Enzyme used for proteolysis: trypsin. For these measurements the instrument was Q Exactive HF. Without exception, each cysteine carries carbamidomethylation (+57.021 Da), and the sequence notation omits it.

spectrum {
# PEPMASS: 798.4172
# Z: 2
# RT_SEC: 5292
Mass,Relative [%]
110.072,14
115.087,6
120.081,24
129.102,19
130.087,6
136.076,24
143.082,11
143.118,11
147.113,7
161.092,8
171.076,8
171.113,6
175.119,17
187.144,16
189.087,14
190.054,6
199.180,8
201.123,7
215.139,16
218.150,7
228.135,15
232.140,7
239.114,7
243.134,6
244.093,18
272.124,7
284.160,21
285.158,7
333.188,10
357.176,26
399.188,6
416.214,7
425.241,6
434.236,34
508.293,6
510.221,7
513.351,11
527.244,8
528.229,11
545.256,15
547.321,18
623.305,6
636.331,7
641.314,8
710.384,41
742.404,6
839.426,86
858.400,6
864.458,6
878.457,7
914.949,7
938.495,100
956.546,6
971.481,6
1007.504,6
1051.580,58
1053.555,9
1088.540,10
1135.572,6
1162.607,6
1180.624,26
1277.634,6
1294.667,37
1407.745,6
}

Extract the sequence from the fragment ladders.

Precursor record: m/z 798.4172 | charge 2+ | neutral mass 1594.820 Da.

Series: y; read from: C-terminus; start: water plus a proton (19.018):
y1 175.119: +156.101 = R
y2 232.140: +57.021 = G
y3 333.188: +101.048 = T
y4 434.236: +101.048 = T
y5 547.321: +113.085 = L/I
y6 710.384: +163.063 = Y
y7 839.426: +129.042 = E
y8 938.495: +99.069 = V
y9 1051.580: +113.085 = L/I
y10 1180.624: +129.044 = E
y11 1294.667: +114.043 = N
y12 1407.745: +113.078 = L/I
From: last y ion; to: whole peptide (MH+); difference: 188.08 = a mass that would fit S + T

Starting from a proton (1.007), the b series reads from the N-terminus:
b2 189.087: +188.080 = a mass that would fit G + M, or S + T
b4 416.214: +227.127 = a mass that would fit A + R, or L/I + N, or Q + V
b5 545.256: +129.042 = E
b? 1162.607: +617.351 = an unresolved gap

What the steps support is (188.080 Da)LNELVEYLTTGR; they leave the rest open. I and L are not distinguished.

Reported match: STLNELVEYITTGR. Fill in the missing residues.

188.080 = ST (calculated 188.080)
The whole peptide comes to 1594.820 Da, against 1594.820 measured.

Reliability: secure, 99%
Interpreted peaks: y8 (938.495), y7 (839.426), y9 (1051.580), y6 (710.384), y11 (1294.667), y4 (434.236), int(LNE) (357.176), y10 (1180.624), imm. Y (136.076), b3-H2O (284.160), int(NE) (244.093), y5 (547.321), y1 (175.119), int(TL) (215.139), int(TL-CO) (187.144), int(LN) (228.135), b5 (545.256), b2 (189.087), b5-NH3 (528.229), y3 (333.188), b5-H2O (527.244), b2-H2O (171.076), a2 (161.092), b6-NH3 (641.314), y2 (232.140), b4 (416.214), y11-NH3 (1277.634), y12 (1407.745), int(EL) (243.134), b4-NH3 (399.188), b10 (1162.607)